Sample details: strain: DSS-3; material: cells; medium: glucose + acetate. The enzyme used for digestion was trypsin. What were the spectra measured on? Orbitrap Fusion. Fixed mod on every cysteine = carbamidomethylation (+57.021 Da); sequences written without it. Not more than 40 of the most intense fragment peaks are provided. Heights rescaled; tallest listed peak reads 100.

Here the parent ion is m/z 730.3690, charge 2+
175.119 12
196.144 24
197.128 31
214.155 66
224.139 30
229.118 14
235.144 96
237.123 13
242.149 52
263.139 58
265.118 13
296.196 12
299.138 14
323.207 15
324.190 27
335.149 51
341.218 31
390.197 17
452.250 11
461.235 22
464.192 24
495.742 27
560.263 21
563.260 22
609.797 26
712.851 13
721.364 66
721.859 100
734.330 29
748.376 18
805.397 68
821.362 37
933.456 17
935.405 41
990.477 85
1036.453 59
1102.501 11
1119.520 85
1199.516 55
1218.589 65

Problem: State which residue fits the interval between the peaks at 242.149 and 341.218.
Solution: The observed gap, 99.069, agrees with the residue mass of valine (V), 99.068.

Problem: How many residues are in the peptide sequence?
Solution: Residue count: 13.

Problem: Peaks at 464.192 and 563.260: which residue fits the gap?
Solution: The two peaks differ by 99.068; this matches valine (V), residue mass 99.068.

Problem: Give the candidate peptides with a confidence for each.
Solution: QLVEGQGGKVECR
Confidence in the match: 0.99

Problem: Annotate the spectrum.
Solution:
175.119,y1
214.155,a2
224.139,b2-H2O
229.118,internal VE
242.149,b2
323.207,b3-H2O
324.190,b3-NH3
335.149,y2
341.218,b3
452.250,b4-H2O
464.192,y3
495.742,y9(2+)
560.263,y10(2+)
563.260,y4
609.797,y11(2+)
721.364,p-H2O(2+)
721.859,p-NH3(2+)
748.376,y6
805.397,y7
933.456,y8
990.477,y9
1102.501,y10-NH3
1119.520,y10
1218.589,y11
Further peaks fit a co-eluting peptide: VYYTNSGSEANEK, 2+, precursor 731.33. Ions: b2 263.139, y3 390.197, y4 461.235, y7 734.330, y8 821.362, y9 935.405, y10 1036.453, y11 1199.516